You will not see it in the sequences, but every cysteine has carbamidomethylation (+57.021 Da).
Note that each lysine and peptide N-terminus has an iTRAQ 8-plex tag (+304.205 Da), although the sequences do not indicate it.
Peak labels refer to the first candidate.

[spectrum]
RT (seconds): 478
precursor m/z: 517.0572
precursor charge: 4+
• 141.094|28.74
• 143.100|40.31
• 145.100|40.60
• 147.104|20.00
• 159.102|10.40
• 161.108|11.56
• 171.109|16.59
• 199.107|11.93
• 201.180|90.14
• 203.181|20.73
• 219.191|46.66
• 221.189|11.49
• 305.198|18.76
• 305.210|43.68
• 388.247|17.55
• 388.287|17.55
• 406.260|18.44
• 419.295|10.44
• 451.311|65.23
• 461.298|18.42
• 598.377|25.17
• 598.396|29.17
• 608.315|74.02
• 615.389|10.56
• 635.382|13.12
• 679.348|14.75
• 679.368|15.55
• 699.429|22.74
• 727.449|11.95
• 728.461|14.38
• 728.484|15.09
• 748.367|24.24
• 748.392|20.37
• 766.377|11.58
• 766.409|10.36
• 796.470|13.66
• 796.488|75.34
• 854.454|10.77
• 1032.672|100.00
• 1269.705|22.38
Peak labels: 305.210 -> whole tag; 406.260 -> b1; 451.311 -> y1; 598.377 -> y2; 608.315 -> b3; 679.348 -> b4; 699.429 -> y3; 748.367 -> b5-H2O; 766.377 -> b5; 796.488 -> y4; 1269.705 -> b7
Interpretation: TSDASAKPTFK (secure)
PTMs: only the fixed ones; Chemical formula: C71[13C]21H153N22[15N]3O27; Precursor error: +0.7 ppm; Share of listed intensity explained: 36%; Bond coverage: 8 of 10; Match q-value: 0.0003; Source protein: Phospholipase A-2-activating protein (Ahy_B03g068150, A0A445A8S8); Residues: 561-571; Observed mass: 2064.200 Da; Stretches of unproven order: S2-D3, A6-K7

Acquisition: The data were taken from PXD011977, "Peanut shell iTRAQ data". Origin (species): Arachis hypogaea. Sample details: run type: fraction series; material: shell; extract: high-pH reversed-phase peptide fraction; itraq channels: mixed treatment conditions. The protease here was trypsin. Note that the instrument was TripleTOF 5600.